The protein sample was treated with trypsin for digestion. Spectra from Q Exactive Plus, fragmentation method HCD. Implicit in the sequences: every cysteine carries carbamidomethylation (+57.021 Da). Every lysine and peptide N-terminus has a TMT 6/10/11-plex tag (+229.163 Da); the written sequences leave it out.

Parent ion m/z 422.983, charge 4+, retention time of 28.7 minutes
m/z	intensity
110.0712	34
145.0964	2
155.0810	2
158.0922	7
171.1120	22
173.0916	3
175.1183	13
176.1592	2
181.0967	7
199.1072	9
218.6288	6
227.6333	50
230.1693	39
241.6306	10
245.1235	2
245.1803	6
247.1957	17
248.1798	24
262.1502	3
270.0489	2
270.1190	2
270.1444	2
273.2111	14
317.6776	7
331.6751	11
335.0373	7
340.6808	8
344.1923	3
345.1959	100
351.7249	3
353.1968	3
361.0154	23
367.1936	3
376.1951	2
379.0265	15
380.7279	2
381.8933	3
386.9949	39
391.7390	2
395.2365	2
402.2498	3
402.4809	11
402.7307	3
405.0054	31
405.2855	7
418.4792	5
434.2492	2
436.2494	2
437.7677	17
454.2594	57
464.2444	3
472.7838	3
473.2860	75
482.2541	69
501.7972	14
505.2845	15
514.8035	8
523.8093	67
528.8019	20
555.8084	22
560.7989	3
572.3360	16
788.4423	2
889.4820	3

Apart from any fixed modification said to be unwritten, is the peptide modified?
Yes: oxidation on M9.

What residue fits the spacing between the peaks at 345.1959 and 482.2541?
Gap of 137.0582 observed, consistent with residue mass 137.0589 for histidine (H).

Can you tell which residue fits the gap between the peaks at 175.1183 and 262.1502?
The residue matching the gap of 87.0319 is serine (S), residue mass 87.0320.

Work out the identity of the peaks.
175.1183 y1 +R | 262.1502 y2 +S | 434.2492 y5^2 +TKM[Oxidation] | 505.2845 y7^2 +AA | 555.8084 y8^2 +T | 345.1959 b1 +D | 482.2541 b2 +H | 241.6306 b2^2 | 340.6808 b4^2 +PT | 376.1951 b5^2 +A | 158.0922 y1-NH3 | 245.1235 y2-NH3 | 402.2498 y5-CH4SO^2 | 473.2860 y7-CH4SO^2 | 523.8093 y8-CH4SO^2 | 464.2444 b2-H2O | 331.6751 b4-H2O^2 | 367.1936 b5-H2O^2 | 454.2594 a2 | 418.4792 prec-H2O^4 | 270.1444 PTA internal | 110.0712 immonium H | 230.1693 whole tag

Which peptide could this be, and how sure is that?
1) DHPTAATKM[Oxidation]SR (confident, 99%)

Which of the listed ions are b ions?
b1, b2, b4 and b5.

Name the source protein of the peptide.
Pyruvate carboxylase, mitochondrial (Pc, Q05920), residues 435 to 445; number of other genes with the same peptide: 1.